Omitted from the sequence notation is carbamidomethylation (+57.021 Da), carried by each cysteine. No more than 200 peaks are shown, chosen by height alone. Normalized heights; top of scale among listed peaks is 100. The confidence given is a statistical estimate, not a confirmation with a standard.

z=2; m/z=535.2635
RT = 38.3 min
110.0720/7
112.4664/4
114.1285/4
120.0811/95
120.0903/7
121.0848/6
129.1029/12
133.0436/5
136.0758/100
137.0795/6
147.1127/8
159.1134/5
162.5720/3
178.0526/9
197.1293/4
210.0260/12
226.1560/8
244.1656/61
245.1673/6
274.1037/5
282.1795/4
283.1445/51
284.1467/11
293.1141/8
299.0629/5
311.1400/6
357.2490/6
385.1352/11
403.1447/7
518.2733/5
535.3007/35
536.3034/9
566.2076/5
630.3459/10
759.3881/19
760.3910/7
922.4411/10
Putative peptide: FYETGDIPK
Assignment confidence: 99%
Modifications: none
Chemical formula: C50H72N10O16
Explained intensity: 75%
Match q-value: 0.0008
Peak annotations: 120.0811 = imm. F, 121.0848 = imm. F iso1, 129.1029 = y1-H2O, 136.0758 = imm. Y, 137.0795 = imm. Y iso1, 147.1127 = y1, 226.1560 = y2-H2O, 244.1656 = y2, 245.1673 = y2 iso1, 274.1037 = int(TGD), 283.1445 = a2, 284.1467 = a2 iso1, 293.1141 = int(YE), 311.1400 = b2, 357.2490 = y3, 403.1447 = int(ETGD), 630.3459 = y6, 759.3881 = y7, 760.3910 = y7 iso1

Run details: The proteins underwent trypsin digestion. MS/MS on Q Exactive, fragmentation by HCD.